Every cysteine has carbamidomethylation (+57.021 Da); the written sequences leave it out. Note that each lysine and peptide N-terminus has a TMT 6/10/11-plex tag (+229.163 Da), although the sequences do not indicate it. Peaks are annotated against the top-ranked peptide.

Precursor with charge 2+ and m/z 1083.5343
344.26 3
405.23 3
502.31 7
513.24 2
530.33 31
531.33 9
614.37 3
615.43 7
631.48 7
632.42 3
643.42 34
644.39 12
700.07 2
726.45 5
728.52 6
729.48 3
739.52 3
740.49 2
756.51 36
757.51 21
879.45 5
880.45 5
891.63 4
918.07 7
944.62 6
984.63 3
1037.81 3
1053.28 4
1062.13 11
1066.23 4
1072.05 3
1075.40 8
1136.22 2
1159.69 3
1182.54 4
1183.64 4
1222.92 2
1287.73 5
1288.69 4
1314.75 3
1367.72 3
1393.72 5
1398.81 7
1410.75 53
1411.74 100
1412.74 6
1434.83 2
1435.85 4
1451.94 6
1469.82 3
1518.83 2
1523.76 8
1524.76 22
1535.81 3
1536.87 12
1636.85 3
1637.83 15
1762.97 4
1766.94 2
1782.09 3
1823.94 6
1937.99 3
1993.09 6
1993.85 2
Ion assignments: 405.23 y3 +TER, 631.48 y5 +PE, 879.45 y7 +FT, 1182.54 y10 +SSE, 1410.75 y12 +PM, 1523.76 y13 +I, 1636.85 y14 +I, 344.26 b1 +N, 530.33 b3 +GE, 643.42 b4 +I, 756.51 b5 +I, 984.63 b7 +PM, 1287.73 b10 +SSE, 1434.83 b11 +F, 1535.81 b12 +T, 614.37 y5-NH3, 1393.72 y12-NH3, 513.24 b3-NH3, 739.52 b5-NH3, 1518.83 b12-NH3, 502.31 a3, 615.43 a4, 728.52 a5, 1075.40 precursor-NH3²⁺, 531.33 b3+i, 632.42 y5+i, 644.39 b4+i, 757.51 b5+i, 1288.69 b10+i
Top candidate: NGEIIPMSSEFTPETER
Reliability: 0.99
Other contenders: none found
Mods: only the fixed ones | Mass error: +1.2 ppm | Share of listed intensity explained: 51% | Backbone bonds with an ion: 9 of 16 | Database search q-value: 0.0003 | From protein: Protein phosphatase 1H (PPM1H, Q9ULR3) | Observed mass: 2165.054 Da | Order not fixed by the main ion series: G2-E3, P6-M7, S8-E10, P13-E14, T15-R17

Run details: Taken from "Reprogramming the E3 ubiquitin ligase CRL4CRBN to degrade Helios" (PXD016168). Sampled organism(s): Homo sapiens. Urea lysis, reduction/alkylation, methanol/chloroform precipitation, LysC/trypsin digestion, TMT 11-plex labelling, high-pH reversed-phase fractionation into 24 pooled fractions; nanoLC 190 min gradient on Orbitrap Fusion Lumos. Sample details: run type: fraction series; strain: Jurkat; material: cells; health: T-cell acute lymphoblastic leukemia cell line; time: 4 hours; tmt channels: vehicle (DMSO) x3, ALV1 1 µM, ALV2 1 µM; fraction: 13. Digestion enzyme: trypsin. Fragmentation by CID; spectra measured on Orbitrap Fusion Lumos. The fragment scans are low resolution (about ±0.5 m/z).